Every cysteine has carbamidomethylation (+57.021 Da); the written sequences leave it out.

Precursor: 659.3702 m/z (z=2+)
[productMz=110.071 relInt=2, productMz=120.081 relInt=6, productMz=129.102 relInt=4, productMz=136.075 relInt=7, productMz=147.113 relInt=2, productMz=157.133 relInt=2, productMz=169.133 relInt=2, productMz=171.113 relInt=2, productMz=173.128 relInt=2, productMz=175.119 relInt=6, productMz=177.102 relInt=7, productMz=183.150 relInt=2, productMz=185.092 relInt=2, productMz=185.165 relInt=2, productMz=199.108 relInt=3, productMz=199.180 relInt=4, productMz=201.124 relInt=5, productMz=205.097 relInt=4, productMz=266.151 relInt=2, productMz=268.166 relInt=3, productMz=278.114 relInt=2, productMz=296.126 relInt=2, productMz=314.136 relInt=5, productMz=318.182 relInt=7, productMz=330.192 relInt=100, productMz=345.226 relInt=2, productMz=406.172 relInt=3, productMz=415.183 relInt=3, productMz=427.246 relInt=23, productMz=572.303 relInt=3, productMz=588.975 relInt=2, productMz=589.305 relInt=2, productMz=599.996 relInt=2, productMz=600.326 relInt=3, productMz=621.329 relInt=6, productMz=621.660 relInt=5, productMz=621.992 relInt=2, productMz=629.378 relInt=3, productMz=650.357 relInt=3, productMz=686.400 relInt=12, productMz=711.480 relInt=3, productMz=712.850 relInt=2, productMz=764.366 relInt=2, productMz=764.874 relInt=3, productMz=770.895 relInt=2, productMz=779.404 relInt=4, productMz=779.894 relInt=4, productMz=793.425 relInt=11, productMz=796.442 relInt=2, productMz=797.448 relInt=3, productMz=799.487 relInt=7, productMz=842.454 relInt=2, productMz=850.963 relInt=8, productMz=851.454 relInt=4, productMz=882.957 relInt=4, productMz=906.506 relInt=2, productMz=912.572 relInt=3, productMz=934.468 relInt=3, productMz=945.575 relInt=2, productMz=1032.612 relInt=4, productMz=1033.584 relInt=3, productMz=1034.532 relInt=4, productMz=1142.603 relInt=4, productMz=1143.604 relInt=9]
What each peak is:
175.12 y_1
629.38 y_5
686.40 y_6
799.49 y_7
912.57 y_8
278.11 b_2
406.17 b_3
650.36 precursor-H2O^2
120.08 immonium F
136.08 immonium Y
Call: YNQLLGPLPFR (99%)
Chemical formula: C63H96N16O15
Monoisotopic mass: 1316.7241 Da
From protein: PGL/p-HBAD biosynthesis rhamnosyltransferase (Rv2962c, P9WN09)
Species: Mycobacterium tuberculosis
Residues whose order the peaks leave open: Y1-N2, P7-F10

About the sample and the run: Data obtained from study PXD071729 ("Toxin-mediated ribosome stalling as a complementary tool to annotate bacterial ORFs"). Organism of origin: Mycobacterium tuberculosis H37Rv. Cleaved with trypsin. MS/MS acquired on Orbitrap Eclipse.